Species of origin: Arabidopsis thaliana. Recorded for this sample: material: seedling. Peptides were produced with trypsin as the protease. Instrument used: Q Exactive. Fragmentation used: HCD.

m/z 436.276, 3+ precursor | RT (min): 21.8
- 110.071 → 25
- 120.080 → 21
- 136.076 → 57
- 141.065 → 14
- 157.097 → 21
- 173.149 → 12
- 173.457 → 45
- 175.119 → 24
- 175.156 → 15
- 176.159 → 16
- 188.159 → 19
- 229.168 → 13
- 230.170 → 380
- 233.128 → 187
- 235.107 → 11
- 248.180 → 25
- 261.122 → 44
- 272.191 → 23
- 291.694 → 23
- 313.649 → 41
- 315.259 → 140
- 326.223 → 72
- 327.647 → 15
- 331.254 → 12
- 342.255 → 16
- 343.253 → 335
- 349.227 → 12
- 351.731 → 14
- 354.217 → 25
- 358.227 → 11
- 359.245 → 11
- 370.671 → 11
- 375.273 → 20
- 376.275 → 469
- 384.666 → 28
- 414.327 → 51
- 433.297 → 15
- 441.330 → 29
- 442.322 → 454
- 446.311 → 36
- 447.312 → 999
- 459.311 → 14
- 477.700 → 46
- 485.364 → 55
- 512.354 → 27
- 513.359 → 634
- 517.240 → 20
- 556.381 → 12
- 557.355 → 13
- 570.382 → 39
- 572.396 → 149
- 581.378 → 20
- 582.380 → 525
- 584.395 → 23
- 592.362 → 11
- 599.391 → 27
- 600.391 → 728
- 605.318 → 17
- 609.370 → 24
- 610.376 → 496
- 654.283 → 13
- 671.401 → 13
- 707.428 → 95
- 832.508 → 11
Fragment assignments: y1 at 376.275, y2 at 447.312, y3 at 610.376, y4 at 707.428, y4++ at 354.217, b1 at 343.253, b2 at 442.322, b3 at 513.359, b4 at 600.391, y1-NH3 at 359.245, y3-H2O at 592.362, b4-H2O at 582.380, a1 at 315.259, a2 at 414.327, a3 at 485.364, a4 at 572.396, PY-CO internal at 233.128, YA internal at 235.107, PY internal at 261.122, immonium Y at 136.076, whole tag at 230.170
Leading candidate: (tmt)-IVASPYAK(tmt)
Certainty: almost certain
Elemental formula: C56[13C]8H105N11[15N]2O15
Calculated monoisotopic mass: 1305.8062 Da
Intensity explained: 86%
Bonds covered: 7 of 7
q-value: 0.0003
Observed mass: 1305.806 Da
Order not fixed by the main ion series: none